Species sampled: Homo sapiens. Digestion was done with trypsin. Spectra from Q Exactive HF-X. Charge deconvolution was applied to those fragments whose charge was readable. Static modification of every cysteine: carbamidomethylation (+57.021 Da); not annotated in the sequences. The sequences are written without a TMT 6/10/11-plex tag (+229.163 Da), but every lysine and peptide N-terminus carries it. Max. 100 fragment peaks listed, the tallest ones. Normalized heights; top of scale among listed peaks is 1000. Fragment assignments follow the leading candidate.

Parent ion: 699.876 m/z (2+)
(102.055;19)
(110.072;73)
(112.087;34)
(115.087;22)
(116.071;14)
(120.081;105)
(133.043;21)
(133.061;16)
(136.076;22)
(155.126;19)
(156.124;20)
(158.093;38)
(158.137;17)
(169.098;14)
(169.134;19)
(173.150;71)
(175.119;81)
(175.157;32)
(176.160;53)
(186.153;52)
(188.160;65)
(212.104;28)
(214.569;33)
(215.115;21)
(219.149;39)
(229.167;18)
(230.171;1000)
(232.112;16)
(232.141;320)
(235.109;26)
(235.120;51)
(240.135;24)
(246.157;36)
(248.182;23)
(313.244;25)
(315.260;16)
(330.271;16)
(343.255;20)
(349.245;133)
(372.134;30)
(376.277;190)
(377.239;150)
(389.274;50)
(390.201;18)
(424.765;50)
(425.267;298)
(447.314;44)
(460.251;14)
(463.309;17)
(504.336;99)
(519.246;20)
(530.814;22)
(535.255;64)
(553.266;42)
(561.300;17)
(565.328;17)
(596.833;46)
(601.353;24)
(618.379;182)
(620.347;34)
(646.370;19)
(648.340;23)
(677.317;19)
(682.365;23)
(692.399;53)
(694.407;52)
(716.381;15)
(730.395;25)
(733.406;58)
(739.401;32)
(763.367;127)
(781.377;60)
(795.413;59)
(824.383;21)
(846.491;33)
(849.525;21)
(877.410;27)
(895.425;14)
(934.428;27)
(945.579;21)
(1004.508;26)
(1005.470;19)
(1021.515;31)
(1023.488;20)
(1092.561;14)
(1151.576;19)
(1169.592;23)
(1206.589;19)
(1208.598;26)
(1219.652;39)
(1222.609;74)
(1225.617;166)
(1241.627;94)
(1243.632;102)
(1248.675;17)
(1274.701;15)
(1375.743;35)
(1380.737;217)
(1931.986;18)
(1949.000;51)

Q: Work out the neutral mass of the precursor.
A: With 1.00728 as the proton mass, (m/z − 1.00728) × 2 = 1397.737 Da.

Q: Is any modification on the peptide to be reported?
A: The answer is no.

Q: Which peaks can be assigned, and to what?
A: 133.043 (immonium C(cam)); 136.076 (immonium Y); 230.171 (whole tag); 376.277 (y1); 447.314 (y2); 504.336 (y3); 535.255 (b2-H2O); 553.266 (b2); 601.353 (y4-NH3); 618.379 (y4); 648.340 (b3-H2O); 716.381 (y5-NH3); 733.406 (y5); 763.367 (b4-H2O); 781.377 (b4); 846.491 (y6); 877.410 (b5-H2O); 895.425 (b5); 934.428 (b6-H2O); 1005.470 (b7-H2O); 1023.488 (b7)

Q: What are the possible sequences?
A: YCLDNGAK [0.99]